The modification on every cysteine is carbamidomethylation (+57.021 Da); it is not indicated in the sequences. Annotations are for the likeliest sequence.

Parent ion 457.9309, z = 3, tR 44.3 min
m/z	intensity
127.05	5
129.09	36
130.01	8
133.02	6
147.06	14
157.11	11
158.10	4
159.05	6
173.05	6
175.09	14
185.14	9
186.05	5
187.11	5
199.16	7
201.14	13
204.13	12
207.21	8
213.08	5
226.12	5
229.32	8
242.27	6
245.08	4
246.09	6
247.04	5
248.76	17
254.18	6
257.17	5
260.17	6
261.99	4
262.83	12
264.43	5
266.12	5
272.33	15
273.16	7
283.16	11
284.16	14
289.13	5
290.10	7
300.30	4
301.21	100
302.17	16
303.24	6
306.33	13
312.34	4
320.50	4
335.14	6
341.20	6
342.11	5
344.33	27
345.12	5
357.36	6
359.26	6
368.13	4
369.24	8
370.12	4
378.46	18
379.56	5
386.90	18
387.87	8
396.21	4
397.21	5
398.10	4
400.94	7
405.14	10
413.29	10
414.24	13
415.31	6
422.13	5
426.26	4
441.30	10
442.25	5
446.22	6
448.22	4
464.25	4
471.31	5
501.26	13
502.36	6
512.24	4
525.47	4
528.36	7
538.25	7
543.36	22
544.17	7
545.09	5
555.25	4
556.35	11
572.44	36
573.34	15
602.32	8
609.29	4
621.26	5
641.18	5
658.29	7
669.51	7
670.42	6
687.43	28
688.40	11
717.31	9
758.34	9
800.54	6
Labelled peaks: [(129.09, "a1 or y1-H2O"), (147.06, "y1"), (204.13, "y2"), (283.16, "y3-H2O"), (284.16, "y3-NH3"), (301.21, "y3"), (344.33, "b6++"), (413.29, "a4"), (414.24, "y4"), (441.30, "b4"), (501.26, "y5"), (572.44, "y6 or b5"), (687.43, "b6"), (688.40, "b6 iso1")]
Likeliest peptide: RKGVMDIASLPGK
Match confidence: 99%
Runners-up: n/a
Calculated monoisotopic mass: 1370.7704 Da; Bond coverage: 7 of 12; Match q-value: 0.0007; Measured neutral mass: 1370.771 Da

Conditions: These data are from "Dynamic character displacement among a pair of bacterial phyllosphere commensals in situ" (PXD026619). The study covers Rhizobium sp. Leaf68 and Sphingomonas sp. Leaf257. Proteins were proteolysed with trypsin. How were the spectra acquired? On Orbitrap Fusion, using HCD. MS2 resolution: low (0.5 m/z tolerance).